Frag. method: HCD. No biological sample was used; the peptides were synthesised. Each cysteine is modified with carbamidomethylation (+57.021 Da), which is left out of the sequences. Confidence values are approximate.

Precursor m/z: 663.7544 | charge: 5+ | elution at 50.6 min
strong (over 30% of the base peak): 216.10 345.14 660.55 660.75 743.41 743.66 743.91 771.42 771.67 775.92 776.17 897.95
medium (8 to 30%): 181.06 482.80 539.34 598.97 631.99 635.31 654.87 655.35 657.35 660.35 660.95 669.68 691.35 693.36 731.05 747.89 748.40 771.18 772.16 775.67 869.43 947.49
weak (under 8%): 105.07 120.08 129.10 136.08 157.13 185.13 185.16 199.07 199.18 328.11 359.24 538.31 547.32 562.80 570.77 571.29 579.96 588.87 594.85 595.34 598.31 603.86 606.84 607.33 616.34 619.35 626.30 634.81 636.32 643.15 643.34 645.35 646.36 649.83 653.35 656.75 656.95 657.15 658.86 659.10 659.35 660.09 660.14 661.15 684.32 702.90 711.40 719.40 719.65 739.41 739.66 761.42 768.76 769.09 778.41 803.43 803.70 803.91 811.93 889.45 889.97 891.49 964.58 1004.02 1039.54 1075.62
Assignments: 359.24 = y3; 616.34 = y6; 570.77 = y10 2+; 634.81 = y11 2+; 691.35 = y12 2+; 747.89 = y13 2+; 811.93 = y14 2+; 869.43 = y15 2+; 579.96 = y15 3+; 897.95 = y16 2+; 598.97 = y16 3+; 947.49 = y17 2+; 631.99 = y17 3+; 1004.02 = y18 2+; 669.68 = y18 3+; 1039.54 = y19 2+; 693.36 = y19 3+; 731.05 = y20 3+; 768.76 = y21 3+; 216.10 = b2; 345.14 = b3; 684.32 = b6; 562.80 = b10 2+; 619.35 = b11 2+; 654.87 = b12 2+; 711.40 = b13 2+; 626.30 = y11-NH3 2+; 199.07 = b2-NH3; 328.11 = b3-NH3; 702.90 = b13-NH3 2+; 660.35 = parent-NH3 5+; 136.08 = immonium Y; 635.31 = y11 2+ isotope; 660.55 = parent-NH3 5+ isotope; 660.75 = parent-NH3 5+ 2nd isotope; 660.95 = parent-NH3 5+ 3rd isotope; 748.40 = y13 2+ isotope; 769.09 = y21 3+ isotope
Best hit: SQEPLEKAQLLALVGDQLIQSHHYAADAIR, almost certain, 99%
Theoretical neutral mass: 3313.7419 Da
Bond coverage: 17 of 29
Residues whose order the peaks leave open: S1-Q2, P4-E6, K7-Q9, S21-Y24, A25-D27, A28-R30